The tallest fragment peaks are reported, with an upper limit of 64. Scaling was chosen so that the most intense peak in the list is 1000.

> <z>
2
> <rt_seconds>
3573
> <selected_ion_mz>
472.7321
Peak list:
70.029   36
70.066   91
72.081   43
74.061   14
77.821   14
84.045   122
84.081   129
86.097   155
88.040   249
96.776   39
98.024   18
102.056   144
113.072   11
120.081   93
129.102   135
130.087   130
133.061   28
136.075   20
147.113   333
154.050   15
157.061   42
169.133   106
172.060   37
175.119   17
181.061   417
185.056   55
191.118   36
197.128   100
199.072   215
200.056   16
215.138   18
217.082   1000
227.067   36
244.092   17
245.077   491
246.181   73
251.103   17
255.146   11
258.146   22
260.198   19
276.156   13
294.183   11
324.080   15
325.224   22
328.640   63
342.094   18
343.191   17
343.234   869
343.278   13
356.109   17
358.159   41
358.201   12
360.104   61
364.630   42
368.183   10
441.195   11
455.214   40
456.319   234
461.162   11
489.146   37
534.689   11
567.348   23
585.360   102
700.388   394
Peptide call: DEDELPVK
Probability correct: 99%
Modifications: none
Molecular formula: C40H65N9O17
Calculated monoisotopic mass: 943.4498 Da
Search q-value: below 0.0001
Protein match: Bifunctional aspartokinase/homoserine dehydrogenase 1 (thrA, P00561)
Residues: 300-307
Taxon: Escherichia coli
Residues whose order the peaks leave open: D1-E2
Labelled peaks: a2 (217.08) | y3 (343.23) | b2 (245.08) | y6 (700.39) | y1 (147.11) | a1 (88.04) | y4 (456.32) | Imm-L/I (86.10) | Imm-E (102.06) | y1-18 (129.10) | y1-17 (130.09) | Imm-K-17 (84.08) | Imm-E-18 (84.05) | PV-28 internal (169.13) | y5 (585.36) | PV internal (197.13) | Imm-P (70.07) | y2 (246.18) | b3 (360.10) | Imm-V (72.08) | DEL internal (358.16) | DELP internal (455.21) | b4 (489.15) | b2-18 (227.07) | y5-18 (567.35) | y3-18 (325.22) | b3-18 (342.09)

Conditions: Species listed for the study: Escherichia coli and Bacillus subtilis subsp. subtilis 6051-HGW. Conditions of this sample: strain: K12; material: cells; medium: M9 minimal medium with glucose; treatment: glucose-2-13C labeling; dose: 0% 13C2 glucose (natural abundance). Proteolysis was carried out with trypsin. The measurements used Q Exactive Plus as the mass spectrometer and HCD for fragmentation.